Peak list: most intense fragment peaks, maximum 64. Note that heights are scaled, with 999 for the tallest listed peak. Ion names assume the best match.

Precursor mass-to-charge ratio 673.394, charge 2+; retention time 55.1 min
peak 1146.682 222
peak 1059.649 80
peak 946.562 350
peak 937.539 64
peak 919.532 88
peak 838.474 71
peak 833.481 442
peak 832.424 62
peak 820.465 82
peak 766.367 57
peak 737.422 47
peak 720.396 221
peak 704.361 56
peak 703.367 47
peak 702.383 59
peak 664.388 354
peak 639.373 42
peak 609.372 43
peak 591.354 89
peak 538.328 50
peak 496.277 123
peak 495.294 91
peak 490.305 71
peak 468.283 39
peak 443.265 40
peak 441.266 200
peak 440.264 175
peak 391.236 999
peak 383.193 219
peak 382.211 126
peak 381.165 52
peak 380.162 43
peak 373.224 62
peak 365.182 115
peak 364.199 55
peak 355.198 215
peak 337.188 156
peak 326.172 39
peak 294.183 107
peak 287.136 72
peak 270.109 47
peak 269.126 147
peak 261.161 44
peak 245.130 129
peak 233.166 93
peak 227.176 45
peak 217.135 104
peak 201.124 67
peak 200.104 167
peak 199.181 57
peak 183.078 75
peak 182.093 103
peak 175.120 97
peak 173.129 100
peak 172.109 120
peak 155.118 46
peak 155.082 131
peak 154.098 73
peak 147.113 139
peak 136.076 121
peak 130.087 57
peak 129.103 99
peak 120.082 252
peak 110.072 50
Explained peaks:
147.113	y1
294.183	y2
391.236	y3
490.305	y4
591.354	y5
720.396	y6
833.481	y7
946.562	y8
1059.649	y9
1146.682	y10
200.104	b2
287.136	b3
129.103	y1-18
130.087	y1-17
373.224	y3-18
702.383	y6-18
703.367	y6-17
182.093	b2-18
183.078	b2-17
269.126	b3-18
270.109	b3-17
382.211	b4-18
383.193	b4-17
495.294	b5-18
496.277	b5-17
737.422	b7-18
838.474	b8-18
937.539	b9-18
172.109	a2
664.388	parent-18^2
173.129	int SI-28
199.181	int II-28
201.124	int SI
217.135	int PF-28
227.176	int II
245.130	int PF
120.082	immonium F
What it could be:
1. QASIILETVPFK (very strong, 99%)
Theoretical neutral mass: 1344.7653 Da | Source protein: Protein-glutamine gamma-glutamyltransferase 5 (TGM5, O43548) | Residues: 679-690 | Protein's organism: Homo sapiens

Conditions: Sample origin: Homo sapiens. Spectra were acquired by HCD fragmentation.